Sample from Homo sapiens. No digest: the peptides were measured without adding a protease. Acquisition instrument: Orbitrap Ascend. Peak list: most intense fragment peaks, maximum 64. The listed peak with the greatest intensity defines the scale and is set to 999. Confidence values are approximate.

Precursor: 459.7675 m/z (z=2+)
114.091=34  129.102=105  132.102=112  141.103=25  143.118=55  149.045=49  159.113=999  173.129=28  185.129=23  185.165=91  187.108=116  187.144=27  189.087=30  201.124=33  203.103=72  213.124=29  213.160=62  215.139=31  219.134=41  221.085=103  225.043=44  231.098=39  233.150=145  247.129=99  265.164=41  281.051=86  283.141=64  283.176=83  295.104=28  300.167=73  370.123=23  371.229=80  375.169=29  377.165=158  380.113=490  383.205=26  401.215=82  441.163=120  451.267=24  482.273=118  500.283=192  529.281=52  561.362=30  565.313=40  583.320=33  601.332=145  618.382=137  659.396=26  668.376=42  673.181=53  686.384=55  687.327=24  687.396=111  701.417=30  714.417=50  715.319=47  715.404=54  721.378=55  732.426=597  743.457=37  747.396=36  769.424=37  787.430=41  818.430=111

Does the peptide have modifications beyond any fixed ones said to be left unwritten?
No, none.

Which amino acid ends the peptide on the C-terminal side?
Residue: leucine or isoleucine (L/I).

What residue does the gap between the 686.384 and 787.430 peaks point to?
The spacing of 101.046 matches threonine (T), whose residue mass is 101.048.

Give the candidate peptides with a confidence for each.
SVNGKTVTL 99%

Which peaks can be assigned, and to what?
114.091: y1-H2O; 132.102: y1; 159.113: a2; 173.129: internal-TV-CO; 187.108: b2; 201.124: internal-TV; 215.139: y2-H2O; 233.150: y2; 283.141: b3-H2O; 300.167: internal-NGK; 401.215: internal-NGKT; 561.362: y5; 618.382: y6; 668.376: b7-H2O; 686.384: b7; 714.417: y7-H2O; 715.404: y7-NH3; 732.426: y7; 769.424: b8-H2O; 787.430: b8

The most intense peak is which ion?
Identity of m/z 159.113: a2 - the first 2 residues (SV), charge 1+, minus CO.

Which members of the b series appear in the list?
b2, b7 and b8.